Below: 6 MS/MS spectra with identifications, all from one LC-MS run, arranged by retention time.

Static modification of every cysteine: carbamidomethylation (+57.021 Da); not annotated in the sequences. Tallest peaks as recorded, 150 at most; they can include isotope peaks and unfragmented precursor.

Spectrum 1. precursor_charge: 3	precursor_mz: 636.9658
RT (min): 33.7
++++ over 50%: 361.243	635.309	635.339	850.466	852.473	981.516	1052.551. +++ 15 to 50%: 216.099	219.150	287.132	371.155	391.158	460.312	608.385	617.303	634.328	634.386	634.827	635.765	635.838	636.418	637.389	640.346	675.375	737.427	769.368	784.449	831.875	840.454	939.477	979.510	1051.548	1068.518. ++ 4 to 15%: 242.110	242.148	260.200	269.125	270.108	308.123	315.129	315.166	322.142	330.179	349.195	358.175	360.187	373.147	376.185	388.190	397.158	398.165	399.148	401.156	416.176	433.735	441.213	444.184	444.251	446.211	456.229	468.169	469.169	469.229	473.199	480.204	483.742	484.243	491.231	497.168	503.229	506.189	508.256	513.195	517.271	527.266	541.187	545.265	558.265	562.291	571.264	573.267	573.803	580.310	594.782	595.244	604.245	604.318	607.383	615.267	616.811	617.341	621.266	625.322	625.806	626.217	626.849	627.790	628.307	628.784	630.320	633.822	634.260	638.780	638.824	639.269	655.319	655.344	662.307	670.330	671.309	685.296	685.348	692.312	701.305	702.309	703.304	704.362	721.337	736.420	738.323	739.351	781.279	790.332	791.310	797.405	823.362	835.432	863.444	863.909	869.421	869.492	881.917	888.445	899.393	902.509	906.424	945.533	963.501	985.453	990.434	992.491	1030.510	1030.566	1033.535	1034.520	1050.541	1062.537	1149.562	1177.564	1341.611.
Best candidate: FVSSFSDAEGINQASGHR
Conf.: fairly high
Peak assignments: 456.229 y4 | 527.266 y5 | 769.368 y7 | 939.477 y9 | 1068.518 y10 | 627.790 y12(2+) | 1341.611 y13 | 671.309 y13(2+) | 831.875 y16(2+) | 376.185 y7-H2O(2+) | 662.307 y13-H2O(2+) | 823.362 b8-H2O | 219.150 a2

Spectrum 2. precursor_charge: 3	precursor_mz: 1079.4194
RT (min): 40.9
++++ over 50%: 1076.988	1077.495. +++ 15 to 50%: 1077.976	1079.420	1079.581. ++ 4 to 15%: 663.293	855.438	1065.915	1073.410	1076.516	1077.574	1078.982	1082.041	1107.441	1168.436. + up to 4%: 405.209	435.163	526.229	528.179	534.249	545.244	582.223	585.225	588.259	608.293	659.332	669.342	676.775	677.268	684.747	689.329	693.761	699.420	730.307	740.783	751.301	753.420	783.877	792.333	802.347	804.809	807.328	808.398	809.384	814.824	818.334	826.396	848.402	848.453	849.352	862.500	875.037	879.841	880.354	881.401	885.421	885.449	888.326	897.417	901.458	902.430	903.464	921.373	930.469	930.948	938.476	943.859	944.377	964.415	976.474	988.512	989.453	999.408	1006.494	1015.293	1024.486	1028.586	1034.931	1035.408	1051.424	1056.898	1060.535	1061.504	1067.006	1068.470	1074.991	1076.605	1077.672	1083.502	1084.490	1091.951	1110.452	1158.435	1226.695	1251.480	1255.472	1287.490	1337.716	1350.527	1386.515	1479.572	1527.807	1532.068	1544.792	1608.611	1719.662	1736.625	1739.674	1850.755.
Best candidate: EHGEEDDENISMIEEENEGEEEEETER
Conf.: high
Peak assignments: 405.209 y3 | 534.249 y4 | 663.293 y5 | 792.333 y6 | 921.373 y7 | 1107.441 y9 | 1350.527 y11 | 1479.572 y12 | 1608.611 y13 | 804.809 y13(2+) | 1850.755 y15 | 582.223 b5 | 528.179 b9(2+) | 1168.436 b10 | 1255.472 b11 | 1386.515 b12 | 693.761 b12(2+) | 814.824 b14(2+) | 943.859 b16(2+) | 1158.435 b20(2+) | 1287.490 b22(2+) | 1719.662 y14-H2O | 435.163 b4-H2O | 684.747 b12-H2O(2+) | 1739.674 b15-H2O | 1056.898 b18-NH3(2+) | 1073.410 prec-H2O(3+) | 1079.420 prec(3+)

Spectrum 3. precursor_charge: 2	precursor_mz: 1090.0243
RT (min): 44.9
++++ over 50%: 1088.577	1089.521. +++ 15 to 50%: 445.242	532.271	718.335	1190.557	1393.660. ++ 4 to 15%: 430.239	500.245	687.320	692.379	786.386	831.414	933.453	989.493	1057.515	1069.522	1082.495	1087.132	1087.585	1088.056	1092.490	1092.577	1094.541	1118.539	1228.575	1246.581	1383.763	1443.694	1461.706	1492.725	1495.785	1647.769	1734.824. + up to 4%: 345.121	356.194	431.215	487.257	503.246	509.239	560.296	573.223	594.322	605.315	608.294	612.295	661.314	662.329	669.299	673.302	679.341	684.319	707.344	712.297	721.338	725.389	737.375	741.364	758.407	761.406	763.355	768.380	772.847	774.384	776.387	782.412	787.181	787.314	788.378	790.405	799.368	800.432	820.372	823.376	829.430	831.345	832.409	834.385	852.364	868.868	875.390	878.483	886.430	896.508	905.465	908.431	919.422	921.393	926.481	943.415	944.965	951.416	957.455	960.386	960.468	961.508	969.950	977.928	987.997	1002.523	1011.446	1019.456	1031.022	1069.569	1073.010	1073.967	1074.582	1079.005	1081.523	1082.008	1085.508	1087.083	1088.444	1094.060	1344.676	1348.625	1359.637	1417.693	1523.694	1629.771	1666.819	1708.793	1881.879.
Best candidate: LVEESEVFQEGTIGESPSGGK
Conf.: high
Peak assignments: 445.242 y5 | 532.271 y6 | 661.314 y7 | 718.335 y8 | 831.414 y9 | 989.493 y11 | 1118.539 y12 | 1246.581 y13 | 1393.660 y14 | 1492.725 y15 | 1708.793 y17 | 919.422 y18(2+) | 687.320 b6 | 786.386 b7 | 933.453 b8 | 1190.557 b10 | 1348.625 b12 | 1461.706 b13 | 1647.769 b15 | 1734.824 b16 | 1228.575 y13-H2O | 669.299 b6-H2O | 768.380 b7-H2O | 1443.694 b13-H2O | 1629.771 b15-H2O | 905.465 a8

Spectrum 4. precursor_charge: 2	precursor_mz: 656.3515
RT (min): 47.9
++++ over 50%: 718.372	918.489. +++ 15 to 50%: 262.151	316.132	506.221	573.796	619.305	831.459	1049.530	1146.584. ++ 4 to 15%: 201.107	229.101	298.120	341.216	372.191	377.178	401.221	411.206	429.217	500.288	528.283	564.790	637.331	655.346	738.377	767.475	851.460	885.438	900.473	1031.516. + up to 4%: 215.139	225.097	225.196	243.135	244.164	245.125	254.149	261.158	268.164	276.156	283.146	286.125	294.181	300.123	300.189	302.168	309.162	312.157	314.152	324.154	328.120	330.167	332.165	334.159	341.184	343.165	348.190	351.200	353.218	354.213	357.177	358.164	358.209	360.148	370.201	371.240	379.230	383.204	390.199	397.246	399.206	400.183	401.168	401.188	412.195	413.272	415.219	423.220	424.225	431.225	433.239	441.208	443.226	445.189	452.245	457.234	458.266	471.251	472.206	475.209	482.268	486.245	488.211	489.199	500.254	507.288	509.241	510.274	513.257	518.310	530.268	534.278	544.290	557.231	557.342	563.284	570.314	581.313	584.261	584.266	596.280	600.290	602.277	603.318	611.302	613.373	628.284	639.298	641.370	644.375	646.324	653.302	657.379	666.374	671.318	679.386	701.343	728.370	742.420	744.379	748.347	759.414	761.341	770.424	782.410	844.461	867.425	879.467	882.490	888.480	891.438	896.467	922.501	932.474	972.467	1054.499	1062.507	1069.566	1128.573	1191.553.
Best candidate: EIFAITGQTGFK
Conf.: fairly high
Peak assignments: 294.181 y2 | 351.200 y3 | 452.245 y4 | 637.331 y6 | 738.377 y7 | 851.460 y8 | 922.501 y9 | 1069.566 y10 | 243.135 b2 | 390.199 b3 | 563.284 y5-NH3 | 372.191 b3-H2O | 443.226 b4-H2O | 215.139 a2

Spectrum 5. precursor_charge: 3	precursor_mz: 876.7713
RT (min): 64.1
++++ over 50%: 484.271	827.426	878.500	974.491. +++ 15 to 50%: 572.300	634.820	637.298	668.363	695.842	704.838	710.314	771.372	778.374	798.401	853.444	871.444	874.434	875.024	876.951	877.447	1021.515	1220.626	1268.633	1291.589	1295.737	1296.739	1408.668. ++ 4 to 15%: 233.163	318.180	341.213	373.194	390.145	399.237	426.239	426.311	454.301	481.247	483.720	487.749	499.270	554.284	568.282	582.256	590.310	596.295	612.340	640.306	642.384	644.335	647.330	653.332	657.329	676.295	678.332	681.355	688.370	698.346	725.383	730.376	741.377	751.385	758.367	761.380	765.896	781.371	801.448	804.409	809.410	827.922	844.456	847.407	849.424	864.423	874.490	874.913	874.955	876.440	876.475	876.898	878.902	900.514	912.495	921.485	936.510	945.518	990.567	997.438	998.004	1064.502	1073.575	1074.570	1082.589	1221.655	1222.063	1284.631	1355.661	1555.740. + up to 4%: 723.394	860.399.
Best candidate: YAAEFQPSAVASSVFVFPSAPQAEK
Conf.: fairly high
Peak assignments: 572.300 y5 | 730.376 y7 | 827.426 y8 | 974.491 y9 | 487.749 y9(2+) | 1220.626 y11 | 582.256 b5 | 710.314 b6 | 1064.502 b10 | 1408.668 b14 | 1555.740 b15 | 809.410 y8-H2O | 1291.589 b13-H2O
Probable co-eluting peptide: VIWSPDGSLFGVAYSR, charge 2, m/z 877.45; its peaks: 399.237 b3 | 698.346 b6 | 912.495 y8 | 1268.633 y12 | 1355.661 y13

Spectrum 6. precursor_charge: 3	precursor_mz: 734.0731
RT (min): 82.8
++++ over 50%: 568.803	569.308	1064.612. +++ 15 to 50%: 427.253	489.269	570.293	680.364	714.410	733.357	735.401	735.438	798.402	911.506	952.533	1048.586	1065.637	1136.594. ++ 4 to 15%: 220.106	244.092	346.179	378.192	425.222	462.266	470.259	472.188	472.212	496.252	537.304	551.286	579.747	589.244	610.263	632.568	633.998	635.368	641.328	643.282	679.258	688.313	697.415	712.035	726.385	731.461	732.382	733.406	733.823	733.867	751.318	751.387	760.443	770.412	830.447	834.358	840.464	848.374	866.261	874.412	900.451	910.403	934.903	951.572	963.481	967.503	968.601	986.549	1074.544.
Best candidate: DLNEIRPILPQLLDEFFK
Conf.: fairly high
Peak assignments: 570.293 y4 | 798.402 y6 | 1136.594 y9 | 568.803 y9(2+) | 986.549 y16(2+) | 1064.612 b9 | 470.259 int LNEI | 569.308 y9(2+) iso1

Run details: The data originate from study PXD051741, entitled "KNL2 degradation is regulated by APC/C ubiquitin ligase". Organism: Arabidopsis thaliana. Sample conditions: extract: IgG bead affinity purification, in-gel tryptic digest. The protease here was trypsin. The data come from maXis.